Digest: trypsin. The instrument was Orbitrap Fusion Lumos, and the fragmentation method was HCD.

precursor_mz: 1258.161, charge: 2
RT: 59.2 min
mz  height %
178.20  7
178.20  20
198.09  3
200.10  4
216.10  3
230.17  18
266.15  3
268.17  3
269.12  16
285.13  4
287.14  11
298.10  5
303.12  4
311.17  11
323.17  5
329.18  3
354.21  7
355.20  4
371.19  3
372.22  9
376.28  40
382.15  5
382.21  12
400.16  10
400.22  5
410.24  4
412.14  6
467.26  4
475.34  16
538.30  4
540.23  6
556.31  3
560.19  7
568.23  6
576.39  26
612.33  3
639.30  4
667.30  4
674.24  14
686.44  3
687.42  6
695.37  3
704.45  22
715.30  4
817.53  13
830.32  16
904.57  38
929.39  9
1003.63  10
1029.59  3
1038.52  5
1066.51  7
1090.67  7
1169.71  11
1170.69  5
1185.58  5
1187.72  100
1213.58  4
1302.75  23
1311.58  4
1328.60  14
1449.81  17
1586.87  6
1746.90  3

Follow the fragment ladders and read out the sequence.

Precursor: m/z 1258.161; charge: 2+; neutral mass: 2514.307 Da.

y series (read from the C-terminus; start 19.018, water plus a proton):
y1 376.28: +357.26 = K(+229.16)
y2 475.34: +99.06 = V
y3 576.39: +101.05 = T
y4 704.45: +128.06 = Q
y5 817.53: +113.08 = L/I
y6 904.57: +87.04 = S
y7 1003.63: +99.06 = V
y8 1090.67: +87.04 = S
y9 1187.72: +97.05 = P
y10 1302.75: +115.03 = D
y11 1449.81: +147.06 = F
y12 1586.87: +137.06 = H
y13 1746.90: +160.03 = C(+57.02)
Remainder from the last y ion to MH+: 768.41 = a gap of unknown composition

Starting from a proton (1.007), the b series reads from the N-terminus:
b ion 200.10: +199.09 = a mass that would fit A + Q
b ion 287.14: +87.04 = S
b ion 400.22: +113.08 = L/I
b ion 556.31: +156.09 = a mass that would fit R, or G + V
b ion 1066.51: +510.20 = a gap of unknown composition
b ion 1213.58: +147.07 = F
b ion 1328.60: +115.02 = D

The complement of y 1746.90 lies 213.11 from b 556.31: a mass that would fit G + R, or N + V

Sequence with mass gaps: [199.09]SL[156.09][213.11]C[+57.0215]HFDPSVSLQTVK[+229.1629]. L stands for leucine or isoleucine, which have the same mass.

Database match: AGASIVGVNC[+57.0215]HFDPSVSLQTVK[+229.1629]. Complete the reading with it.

- AGA: calculated 199.096, observed 199.09
- VG: calculated 156.090, observed 156.09
- VN: calculated 213.111, observed 213.11
Total: 2514.310 Da calculated, 2514.307 Da from the precursor.

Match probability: 99%
Fragment annotation: 1187.72 y9, 376.28 y1, 904.57 y6, 576.39 y3, 1302.75 y10, 704.45 y4, 230.17 intact tag, 1449.81 y11, 475.34 y2, 269.12 b4-H2O, 1328.60 b13, 817.53 y5, 382.21 b5-H2O, 1169.71 y9-H2O, 311.17 internal-SLQ-H2O, 287.14 b4, 1003.63 y7, 400.16 internal-HFD, 372.22 a5, 560.19 internal-C[+57.0215]HFD, 1090.67 y8, 1066.51 b11, 687.42 y4-NH3, 1586.87 y12, 412.14 internal-NC[+57.0215]H, 1038.52 a11, 400.22 b5, 298.10 internal-C[+57.0215]H, 1170.69 y9-NH3, 1185.58 a12, 285.13 internal-HF, 200.10 b3, 1213.58 b12, 1311.58 b13-NH3, 538.30 b7-H2O, 329.18 internal-SLQ, 198.09 internal-GAS-H2O, 216.10 internal-GAS, 1746.90 y13, 556.31 b7, 612.33 internal-PSVSLQ, 371.19 internal-PSVS, 686.44 y4-H2O